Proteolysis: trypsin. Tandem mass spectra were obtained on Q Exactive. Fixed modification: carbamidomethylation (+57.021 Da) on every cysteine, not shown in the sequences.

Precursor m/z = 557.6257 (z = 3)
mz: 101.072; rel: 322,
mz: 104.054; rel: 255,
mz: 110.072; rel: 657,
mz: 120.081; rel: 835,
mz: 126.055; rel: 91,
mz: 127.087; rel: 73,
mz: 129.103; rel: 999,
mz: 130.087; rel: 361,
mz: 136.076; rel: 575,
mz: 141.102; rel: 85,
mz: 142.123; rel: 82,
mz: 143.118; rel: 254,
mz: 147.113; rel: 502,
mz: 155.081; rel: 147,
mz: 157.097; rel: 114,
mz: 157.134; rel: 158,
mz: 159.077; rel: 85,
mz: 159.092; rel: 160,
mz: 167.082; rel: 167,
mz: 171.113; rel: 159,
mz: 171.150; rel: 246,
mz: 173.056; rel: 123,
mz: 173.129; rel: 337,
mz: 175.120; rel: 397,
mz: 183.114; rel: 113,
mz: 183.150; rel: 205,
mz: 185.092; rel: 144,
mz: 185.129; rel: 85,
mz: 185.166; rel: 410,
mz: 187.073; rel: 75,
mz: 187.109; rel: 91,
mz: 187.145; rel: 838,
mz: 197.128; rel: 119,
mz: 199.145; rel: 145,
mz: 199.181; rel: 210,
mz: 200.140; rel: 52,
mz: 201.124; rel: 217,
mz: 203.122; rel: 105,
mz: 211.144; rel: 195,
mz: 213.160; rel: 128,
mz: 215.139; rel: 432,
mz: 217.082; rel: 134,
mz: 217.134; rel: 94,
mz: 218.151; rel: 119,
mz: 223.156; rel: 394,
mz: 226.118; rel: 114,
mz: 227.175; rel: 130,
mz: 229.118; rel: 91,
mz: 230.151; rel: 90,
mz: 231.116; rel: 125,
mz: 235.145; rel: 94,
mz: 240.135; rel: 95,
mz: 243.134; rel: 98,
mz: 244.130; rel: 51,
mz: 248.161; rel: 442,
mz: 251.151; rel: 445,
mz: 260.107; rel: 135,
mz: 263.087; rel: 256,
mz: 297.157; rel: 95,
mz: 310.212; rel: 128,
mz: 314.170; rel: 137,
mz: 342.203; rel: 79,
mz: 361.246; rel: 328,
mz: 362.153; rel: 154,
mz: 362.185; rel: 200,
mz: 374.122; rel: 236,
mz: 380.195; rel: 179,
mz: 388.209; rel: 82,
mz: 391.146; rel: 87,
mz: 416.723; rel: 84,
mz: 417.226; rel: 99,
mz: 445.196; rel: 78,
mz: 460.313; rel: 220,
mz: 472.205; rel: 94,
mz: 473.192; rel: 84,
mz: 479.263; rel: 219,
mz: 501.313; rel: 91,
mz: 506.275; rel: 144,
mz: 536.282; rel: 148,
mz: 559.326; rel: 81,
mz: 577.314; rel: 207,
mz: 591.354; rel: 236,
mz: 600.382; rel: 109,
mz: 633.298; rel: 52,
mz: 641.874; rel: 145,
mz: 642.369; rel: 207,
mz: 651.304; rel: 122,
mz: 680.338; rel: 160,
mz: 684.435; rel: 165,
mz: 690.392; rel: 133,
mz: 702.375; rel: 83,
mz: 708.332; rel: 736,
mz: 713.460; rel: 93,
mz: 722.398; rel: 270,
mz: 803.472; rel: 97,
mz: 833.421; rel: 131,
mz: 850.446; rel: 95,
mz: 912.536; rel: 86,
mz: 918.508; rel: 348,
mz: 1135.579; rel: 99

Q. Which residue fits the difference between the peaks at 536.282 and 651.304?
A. Measured gap 115.022 versus residue mass 115.027: a match to aspartate (D).

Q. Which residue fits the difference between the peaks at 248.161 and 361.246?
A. The gap is 113.085, which matches leucine or isoleucine (L/I), residue mass 113.084.

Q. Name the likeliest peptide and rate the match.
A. {"HIEVGDGLQMMVITK": "99%"}

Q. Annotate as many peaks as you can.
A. 147.113 is y1; 248.161 is y2; 361.246 is y3; 460.313 is y4; 591.354 is y5; 722.398 is y6; 850.446 is y7; 1135.579 is y10; 251.151 is b2; 380.195 is b3; 479.263 is b4; 240.135 is b4++; 536.282 is b5; 651.304 is b6; 708.332 is b7; 129.103 is y1-H2O; 130.087 is y1-NH3; 230.151 is y2-H2O; 833.421 is y7-NH3; 416.723 is y7-H2O++; 362.185 is b3-H2O; 633.298 is b6-H2O; 223.156 is a2; 680.338 is a7; 342.203 is internal IEV; 391.146 is internal QMM; 101.072 is Q immonium; 104.054 is M immonium; 110.072 is H immonium

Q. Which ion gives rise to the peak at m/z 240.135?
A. That's b4++ at m/z 240.135, in other words the first 4 residues (HIEV), charge 2+.

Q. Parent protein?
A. Proteasome component C5 (pcb-6, Q7SCR7), residues 238 to 252.

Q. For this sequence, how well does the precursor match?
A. The theoretical value, m/z 557.6250, yields a relative error of +1.3 ppm.

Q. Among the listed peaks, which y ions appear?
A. y1, y2, y3, y4, y5, y6, y7 and y10.